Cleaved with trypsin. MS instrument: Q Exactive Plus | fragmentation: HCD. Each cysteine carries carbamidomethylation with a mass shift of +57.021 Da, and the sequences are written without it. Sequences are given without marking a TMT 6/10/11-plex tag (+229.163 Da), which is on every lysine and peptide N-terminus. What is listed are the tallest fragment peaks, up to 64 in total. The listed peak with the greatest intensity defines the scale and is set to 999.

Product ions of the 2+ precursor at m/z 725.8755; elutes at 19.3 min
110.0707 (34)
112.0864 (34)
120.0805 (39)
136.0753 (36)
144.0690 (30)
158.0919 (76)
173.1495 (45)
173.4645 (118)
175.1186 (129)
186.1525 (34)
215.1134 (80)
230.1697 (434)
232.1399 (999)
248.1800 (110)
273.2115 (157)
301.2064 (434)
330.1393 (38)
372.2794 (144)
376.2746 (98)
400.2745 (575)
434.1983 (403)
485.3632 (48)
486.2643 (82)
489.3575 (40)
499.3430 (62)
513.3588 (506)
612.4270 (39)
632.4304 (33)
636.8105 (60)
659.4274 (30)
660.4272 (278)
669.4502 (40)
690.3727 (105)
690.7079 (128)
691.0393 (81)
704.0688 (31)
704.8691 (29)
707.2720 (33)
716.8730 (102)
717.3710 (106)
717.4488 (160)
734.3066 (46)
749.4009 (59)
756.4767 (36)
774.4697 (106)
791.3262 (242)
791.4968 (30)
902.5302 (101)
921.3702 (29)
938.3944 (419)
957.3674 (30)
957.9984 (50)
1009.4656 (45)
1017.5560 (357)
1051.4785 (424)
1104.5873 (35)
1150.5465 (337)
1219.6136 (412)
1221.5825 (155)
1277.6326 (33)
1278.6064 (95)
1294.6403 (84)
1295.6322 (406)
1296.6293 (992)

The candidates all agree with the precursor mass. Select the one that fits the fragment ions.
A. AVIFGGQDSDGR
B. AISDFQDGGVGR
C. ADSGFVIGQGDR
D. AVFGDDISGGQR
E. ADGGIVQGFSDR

(A)
Matched fragment ions of the b and y series: 18 for A, 5 for B, 4 for C, 5 for D and 3 for E.

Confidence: 0.99
Assignments: 112.0864 immonium R-NH3, 120.0805 immonium F, 158.0919 y1-NH3, 175.1186 y1, 215.1134 y2-NH3, 230.1697 tag ion, 232.1399 y2, 273.2115 a1, 301.2064 b1, 330.1393 y3-NH3, 372.2794 a2, 400.2745 b2, 434.1983 y4, 485.3632 a3, 513.3588 b3, 632.4304 a4, 660.4272 b4, 716.8730 parent-H2O²⁺, 717.3710 parent-H2O²⁺+i, 717.4488 b5, 734.3066 y7, 774.4697 b6, 791.3262 y8, 902.5302 b7, 921.3702 y9-NH3, 938.3944 y9, 1017.5560 b8, 1051.4785 y10, 1104.5873 b9, 1150.5465 y11, 1219.6136 b10